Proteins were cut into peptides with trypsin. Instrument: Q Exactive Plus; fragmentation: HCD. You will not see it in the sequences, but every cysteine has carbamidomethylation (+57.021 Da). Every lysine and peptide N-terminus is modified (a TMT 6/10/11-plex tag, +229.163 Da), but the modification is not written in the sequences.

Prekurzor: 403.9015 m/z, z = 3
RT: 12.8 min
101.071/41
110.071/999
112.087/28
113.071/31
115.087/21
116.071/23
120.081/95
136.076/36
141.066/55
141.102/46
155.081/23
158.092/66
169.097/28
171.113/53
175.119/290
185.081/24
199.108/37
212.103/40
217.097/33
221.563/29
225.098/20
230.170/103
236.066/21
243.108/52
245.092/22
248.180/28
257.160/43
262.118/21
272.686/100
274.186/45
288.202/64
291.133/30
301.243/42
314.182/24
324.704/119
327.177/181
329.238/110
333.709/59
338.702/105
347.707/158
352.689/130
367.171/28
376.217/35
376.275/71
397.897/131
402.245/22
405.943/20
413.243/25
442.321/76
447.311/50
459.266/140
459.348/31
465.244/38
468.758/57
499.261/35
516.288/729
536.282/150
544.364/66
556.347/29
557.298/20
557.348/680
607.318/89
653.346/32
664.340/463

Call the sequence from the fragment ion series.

Taking the precursor at m/z 403.9015 with its charge of 3+, we get a neutral mass of 1208.683 Da.

y series, read from the C-terminus, beginning at water plus a proton (19.018):
y1 175.119: +156.101 = R
y2 274.186: +99.067 = V
y3 402.245: +128.059 = Q
y4 459.266: +57.021 = G
y5 516.288: +57.022 = G
y6 653.346: +137.058 = H
Last y ion to MH+: 556.34 = an unassigned stretch

b ions in order from the N-terminus, measured from a proton (1.007):
b1 329.238: +328.231 = V with the terminal +229.16
b2 442.321: +113.083 = L/I
b3 557.348: +115.027 = D

Match = VLDHGGQVR, mass (calc.) = 1208.683 Da. The steps do not tell L from I, so the letters chosen there are not shown by the ladders.

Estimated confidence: 0.99
Ions assigned:
- 110.071: immonium H
- 516.288: y5
- 557.348: b3
- 175.119: y1
- 327.177: y6^2
- 347.707: b4^2
- 459.266: y4
- 397.897: precursor-H2O^3
- 329.238: b1
- 338.702: b4-H2O^2
- 230.170: whole tag
- 442.321: b2
- 158.092: y1-NH3
- 468.758: b7^2
- 243.108: GGQ internal
- 274.186: y2
- 257.160: y2-NH3
- 301.243: a1
- 101.071: immonium Q
- 376.217: b5^2
- 499.261: y5-NH3
- 653.346: y6
- 112.087: immonium R-NH3
- 402.245: y3